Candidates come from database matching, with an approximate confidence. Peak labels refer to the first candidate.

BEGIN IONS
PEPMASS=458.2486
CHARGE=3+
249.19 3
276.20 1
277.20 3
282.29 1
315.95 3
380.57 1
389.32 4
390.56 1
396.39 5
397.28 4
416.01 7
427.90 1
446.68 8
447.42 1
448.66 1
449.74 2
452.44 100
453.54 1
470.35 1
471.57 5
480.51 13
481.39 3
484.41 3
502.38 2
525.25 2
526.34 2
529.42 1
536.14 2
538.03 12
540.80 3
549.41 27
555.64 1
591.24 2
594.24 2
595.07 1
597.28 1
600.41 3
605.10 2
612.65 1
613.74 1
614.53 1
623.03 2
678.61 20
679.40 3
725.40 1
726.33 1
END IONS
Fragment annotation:
315.95: y5++
389.32: y3+
452.44: p-H2O+++
480.51: y8++
538.03: y9++
549.41: b10++
594.24: y10++
Hits:
1) QGLDEAEKILEK - 99%
Chemical formula: C59H101N15O22 | Monoisotopic mass: 1371.7246 Da | Matched intensity: 60% | Cleavages seen: 6 of 11 | Measured neutral mass: 1371.724 Da | Residues whose order the peaks leave open: Q1-G2, E5-E7, K8-I9, E11-K12

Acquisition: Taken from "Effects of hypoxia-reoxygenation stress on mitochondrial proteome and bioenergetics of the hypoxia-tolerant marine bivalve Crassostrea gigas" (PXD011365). Sample origin: Magallana gigas. Sample details: material: gill mitochondria; extract: phosphoprotein-enriched mitochondrial proteins. The digest was prepared with trypsin. MS2 resolution: low (0.5 m/z tolerance).